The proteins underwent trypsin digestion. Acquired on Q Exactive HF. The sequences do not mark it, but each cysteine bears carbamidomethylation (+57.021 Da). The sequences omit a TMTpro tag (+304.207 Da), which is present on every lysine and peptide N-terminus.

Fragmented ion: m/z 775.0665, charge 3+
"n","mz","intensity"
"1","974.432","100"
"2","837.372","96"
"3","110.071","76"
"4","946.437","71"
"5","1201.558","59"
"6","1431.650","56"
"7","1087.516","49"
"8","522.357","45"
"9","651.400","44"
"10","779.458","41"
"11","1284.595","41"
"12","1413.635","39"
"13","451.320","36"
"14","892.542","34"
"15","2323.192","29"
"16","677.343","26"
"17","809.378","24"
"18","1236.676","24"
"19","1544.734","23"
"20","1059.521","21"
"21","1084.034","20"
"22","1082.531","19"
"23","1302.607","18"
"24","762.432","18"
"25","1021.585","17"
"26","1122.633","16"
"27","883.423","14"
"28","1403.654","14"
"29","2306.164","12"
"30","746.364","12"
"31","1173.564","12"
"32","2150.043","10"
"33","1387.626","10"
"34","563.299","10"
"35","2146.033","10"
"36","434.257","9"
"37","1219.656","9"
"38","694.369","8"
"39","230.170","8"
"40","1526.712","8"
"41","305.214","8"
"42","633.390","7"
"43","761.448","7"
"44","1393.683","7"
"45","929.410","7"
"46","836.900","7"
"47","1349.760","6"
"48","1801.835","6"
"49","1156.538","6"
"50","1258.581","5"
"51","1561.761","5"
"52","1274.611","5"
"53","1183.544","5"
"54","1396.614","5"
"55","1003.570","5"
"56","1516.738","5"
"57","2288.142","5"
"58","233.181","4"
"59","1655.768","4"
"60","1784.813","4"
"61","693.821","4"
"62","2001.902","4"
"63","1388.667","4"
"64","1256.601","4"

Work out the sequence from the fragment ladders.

Charge 3+ and m/z 775.0665 put the neutral mass of the precursor at 2322.178 Da.

y series, C-terminal end first, starting from the mass of water plus a proton (19.018):
y1 451.320: +432.302 = K(+304.21)
y2 522.357: +71.037 = A
y3 651.400: +129.043 = E
y4 779.458: +128.058 = Q
y5 892.542: +113.084 = L/I
y6 1021.585: +129.043 = E
y7 1122.633: +101.048 = T
y8 1236.676: +114.043 = N
y9 1349.760: +113.084 = L/I
Between the last y ion and the whole peptide (MH+): 973.42 = residues left unassigned

b ladder from the N-terminus, baseline proton = 1.007:
b1 434.257: +433.250 = E with the terminal +304.21
b2 563.299: +129.042 = E
b3 677.343: +114.044 = N
b4 837.372: +160.029 = C(+57.02)
b5 974.432: +137.060 = H
b6 1087.516: +113.084 = L/I
b7 1201.558: +114.042 = N
b8 1302.607: +101.049 = T
b9 1431.650: +129.043 = E
b10 1544.734: +113.084 = L/I
b12 1801.835: +257.101 = possibly A + W, or C(+57.02) + P, or E + Q
Remainder from the last b ion to MH+ minus water: 503.34 = possibly A + K(+304.21)

Answer: the peptide is EENCHLNTELQEAK, with calculated mass 2322.177 Da. Note that the steps do not separate L from I.

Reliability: 99%
Peak identities:
974.432  b5
837.372  b4
110.071  H immonium
946.437  a5
1201.558  b7
1431.650  b9
1087.516  b6
522.357  y2
651.400  y3
779.458  y4
1284.595  b8-H2O
1413.635  b9-H2O
451.320  y1
892.542  y5
2323.192  precursor
677.343  b3
809.378  a4
1236.676  y8
1544.734  b10
1059.521  a6
1302.607  b8
762.432  y4-NH3
1021.585  y6
1122.633  y7
1403.654  a9
1173.564  a7
563.299  b2
434.257  b1
1219.656  y8-NH3
1526.712  b10-H2O
305.214  cleaved tag
633.390  y3-H2O
761.448  y4-H2O
836.900  b11(2+)
1349.760  y9
1801.835  b12
1274.611  a8
1183.544  b7-H2O
1003.570  y6-H2O
1516.738  a10
1655.768  b11-NH3
1784.813  b12-NH3